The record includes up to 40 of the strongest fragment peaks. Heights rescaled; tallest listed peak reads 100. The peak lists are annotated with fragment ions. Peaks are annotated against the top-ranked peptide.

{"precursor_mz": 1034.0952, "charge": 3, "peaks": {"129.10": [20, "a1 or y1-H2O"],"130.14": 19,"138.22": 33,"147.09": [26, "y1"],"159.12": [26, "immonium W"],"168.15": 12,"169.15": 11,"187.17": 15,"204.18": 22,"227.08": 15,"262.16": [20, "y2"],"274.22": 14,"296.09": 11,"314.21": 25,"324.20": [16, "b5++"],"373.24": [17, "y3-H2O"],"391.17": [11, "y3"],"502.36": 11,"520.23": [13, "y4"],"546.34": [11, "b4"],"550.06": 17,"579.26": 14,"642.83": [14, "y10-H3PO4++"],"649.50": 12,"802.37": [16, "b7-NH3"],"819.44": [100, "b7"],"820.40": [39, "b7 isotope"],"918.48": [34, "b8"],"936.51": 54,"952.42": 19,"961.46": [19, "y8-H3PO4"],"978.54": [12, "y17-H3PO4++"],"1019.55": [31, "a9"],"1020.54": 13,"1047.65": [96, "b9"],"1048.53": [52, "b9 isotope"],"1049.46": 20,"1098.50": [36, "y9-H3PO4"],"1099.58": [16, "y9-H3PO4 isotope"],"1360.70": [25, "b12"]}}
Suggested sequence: REFITGDVEPTDAESAWHS[+79.9663]ENEEEDK, very strong, 98%
Monoisotopic mass: 3099.2619 Da
Mass error: +0.6 ppm
Intensity explained: 66%

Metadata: The biological material was derived from Mus musculus. For these measurements the instrument was Orbitrap Fusion Lumos. Expect fragment mass errors of up to 0.5 m/z.